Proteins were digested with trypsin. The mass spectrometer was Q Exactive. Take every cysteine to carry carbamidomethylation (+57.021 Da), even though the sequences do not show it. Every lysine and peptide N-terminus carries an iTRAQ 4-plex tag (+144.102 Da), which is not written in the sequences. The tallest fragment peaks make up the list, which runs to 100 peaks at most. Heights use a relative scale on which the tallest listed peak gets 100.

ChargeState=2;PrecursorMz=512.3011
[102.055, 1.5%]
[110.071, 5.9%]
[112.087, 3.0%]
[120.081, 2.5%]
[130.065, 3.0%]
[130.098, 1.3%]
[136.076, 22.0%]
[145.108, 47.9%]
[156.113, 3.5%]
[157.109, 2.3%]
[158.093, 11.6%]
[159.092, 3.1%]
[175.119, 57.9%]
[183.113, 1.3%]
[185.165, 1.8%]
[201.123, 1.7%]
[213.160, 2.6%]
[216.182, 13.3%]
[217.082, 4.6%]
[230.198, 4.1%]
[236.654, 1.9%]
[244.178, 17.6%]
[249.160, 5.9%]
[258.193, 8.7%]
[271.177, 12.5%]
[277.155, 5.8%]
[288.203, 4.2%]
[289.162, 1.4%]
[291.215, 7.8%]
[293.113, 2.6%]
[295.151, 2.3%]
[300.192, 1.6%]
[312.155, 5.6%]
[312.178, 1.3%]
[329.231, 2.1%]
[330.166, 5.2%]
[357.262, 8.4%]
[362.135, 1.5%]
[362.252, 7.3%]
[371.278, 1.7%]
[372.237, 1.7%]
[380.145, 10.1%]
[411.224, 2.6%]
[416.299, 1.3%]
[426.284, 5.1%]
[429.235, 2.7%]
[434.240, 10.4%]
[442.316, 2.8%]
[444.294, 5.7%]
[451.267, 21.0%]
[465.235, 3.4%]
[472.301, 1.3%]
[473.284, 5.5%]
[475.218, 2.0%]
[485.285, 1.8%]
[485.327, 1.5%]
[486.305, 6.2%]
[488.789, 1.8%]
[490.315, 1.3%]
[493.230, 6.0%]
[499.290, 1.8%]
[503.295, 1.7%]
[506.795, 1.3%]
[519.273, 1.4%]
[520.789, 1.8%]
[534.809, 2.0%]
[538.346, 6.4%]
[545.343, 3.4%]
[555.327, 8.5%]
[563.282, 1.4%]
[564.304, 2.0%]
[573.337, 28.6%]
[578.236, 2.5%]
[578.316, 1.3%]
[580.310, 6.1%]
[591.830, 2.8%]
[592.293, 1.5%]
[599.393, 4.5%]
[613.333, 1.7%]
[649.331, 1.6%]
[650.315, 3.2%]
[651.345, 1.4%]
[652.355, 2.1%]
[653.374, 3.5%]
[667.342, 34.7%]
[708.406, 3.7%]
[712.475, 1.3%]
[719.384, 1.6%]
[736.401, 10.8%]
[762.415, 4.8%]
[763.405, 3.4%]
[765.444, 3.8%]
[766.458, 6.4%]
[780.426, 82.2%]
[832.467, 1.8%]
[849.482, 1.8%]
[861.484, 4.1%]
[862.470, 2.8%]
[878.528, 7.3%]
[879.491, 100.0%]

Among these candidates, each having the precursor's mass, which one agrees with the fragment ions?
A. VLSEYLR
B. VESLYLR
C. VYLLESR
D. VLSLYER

Select A (VLSEYLR).

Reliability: 99%
Annotation:
780.426,y6
175.119,y1
145.108,tag ion
667.342,y5
573.337,b4
136.076,Y immonium
451.267,y3
244.178,b1
216.182,a1
271.177,y2-NH3
158.093,y1-NH3
736.401,b5
434.240,y3-NH3
380.145,int SEY
555.327,b4-H2O
357.262,b2
580.310,y4
493.230,int LSEY
249.160,int YL-CO
277.155,int YL
444.294,b3
312.155,int LSE-H2O
330.166,int LSE
426.284,b3-H2O
762.415,y6-H2O
217.082,int SE
288.203,y2
708.406,a5
763.405,y6-NH3
545.343,a4
650.315,y5-NH3
112.087,R-NH3 immonium
293.113,int EY
157.109,y1-H2O
849.482,b6
201.123,int LS
503.295,parent-H2O++
649.331,y5-H2O
362.135,int SEY-H2O
102.055,E immonium
563.282,y4-NH3
416.299,a3
183.113,int LS-H2O